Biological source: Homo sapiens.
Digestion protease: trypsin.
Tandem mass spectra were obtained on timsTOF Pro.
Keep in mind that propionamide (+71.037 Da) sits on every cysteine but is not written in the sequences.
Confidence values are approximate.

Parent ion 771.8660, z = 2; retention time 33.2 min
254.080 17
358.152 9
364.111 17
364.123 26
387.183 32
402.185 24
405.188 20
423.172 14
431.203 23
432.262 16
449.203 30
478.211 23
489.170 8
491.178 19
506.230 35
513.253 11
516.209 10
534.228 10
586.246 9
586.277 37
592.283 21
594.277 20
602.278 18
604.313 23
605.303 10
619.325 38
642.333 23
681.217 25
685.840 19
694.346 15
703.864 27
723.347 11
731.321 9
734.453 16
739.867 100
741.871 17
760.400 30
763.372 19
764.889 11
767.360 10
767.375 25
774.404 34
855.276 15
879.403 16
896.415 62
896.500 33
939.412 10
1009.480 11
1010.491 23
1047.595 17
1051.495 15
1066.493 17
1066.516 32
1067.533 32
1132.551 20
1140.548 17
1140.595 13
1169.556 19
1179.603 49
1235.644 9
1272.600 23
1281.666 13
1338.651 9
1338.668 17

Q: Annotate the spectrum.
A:
432.26  y3
604.31  y5
767.38  y6
896.42  y7
1009.48  y8
1066.52  y9
1179.60  y10
364.12  b3
534.23  b5
939.41  b8
879.40  y7-17
516.21  b5-18
506.23  a5
739.87  parent-64^2

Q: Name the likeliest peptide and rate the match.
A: M[+15.9949]DTLGIEYGDKER, 0.99